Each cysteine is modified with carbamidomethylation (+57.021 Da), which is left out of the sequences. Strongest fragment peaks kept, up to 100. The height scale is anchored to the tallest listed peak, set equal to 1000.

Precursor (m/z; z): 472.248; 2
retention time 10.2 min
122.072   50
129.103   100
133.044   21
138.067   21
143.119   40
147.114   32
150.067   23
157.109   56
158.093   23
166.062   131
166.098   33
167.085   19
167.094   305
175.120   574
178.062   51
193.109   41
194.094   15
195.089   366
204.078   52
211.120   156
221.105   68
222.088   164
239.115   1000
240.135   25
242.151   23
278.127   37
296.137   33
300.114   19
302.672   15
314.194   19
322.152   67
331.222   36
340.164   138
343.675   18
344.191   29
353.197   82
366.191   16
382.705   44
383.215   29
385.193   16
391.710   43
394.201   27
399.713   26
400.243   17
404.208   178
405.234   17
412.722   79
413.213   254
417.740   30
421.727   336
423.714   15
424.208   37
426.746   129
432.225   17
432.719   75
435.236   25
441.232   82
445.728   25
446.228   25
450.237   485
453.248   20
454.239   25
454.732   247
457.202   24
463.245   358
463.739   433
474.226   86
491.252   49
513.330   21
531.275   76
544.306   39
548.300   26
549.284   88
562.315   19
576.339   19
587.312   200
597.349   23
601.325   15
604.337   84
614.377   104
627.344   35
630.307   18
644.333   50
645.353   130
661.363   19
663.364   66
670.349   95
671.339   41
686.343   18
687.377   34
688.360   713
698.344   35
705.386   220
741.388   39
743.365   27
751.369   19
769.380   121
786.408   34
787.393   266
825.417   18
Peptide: THTLCRR [strong]
Mods: only the fixed ones
Monoisotopic mass: 942.4818 Da
Matched intensity: 55%
Protein match: Ribosomal protein L37 (LOC113502613, A0A7E5WH61)
Species: Trichoplusia ni
Neutral mass: 942.481 Da
Order not fixed by the main ion series: none
Fragment annotation: 239.115 b2 | 688.360 y5-NH3 | 175.120 y1 | 463.739 parent-NH3 2+ | 463.245 parent-H2O 2+ | 421.727 y6 2+ | 413.213 y6-NH3 2+ | 705.386 y5 | 587.312 y4-NH3 | 211.120 a2 | 340.164 b3 | 769.380 b6 | 474.226 y3-NH3 | 604.337 y4 | 353.197 y5 2+ | 412.722 y6-H2O 2+ | 531.275 int. TLCR | 221.105 b2-H2O | 322.152 b3-H2O | 157.109 y1-H2O | 491.252 y3 | 741.388 a6 | 331.222 y2 | 687.377 y5-H2O | 344.191 y5-H2O 2+ | 435.236 b4-H2O | 158.093 y1-NH3 | 133.044 immonium C(cam) | 453.248 b4 | 751.369 b6-H2O | 314.194 y2-NH3 | 825.417 y6-NH3 | 385.193 b6 2+ | 302.672 y4 2+

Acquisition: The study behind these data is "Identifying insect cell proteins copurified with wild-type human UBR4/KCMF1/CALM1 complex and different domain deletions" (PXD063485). Taxonomy: Trichoplusia ni. Protease used: trypsin. Measured on Orbitrap Exploris 480 (HCD).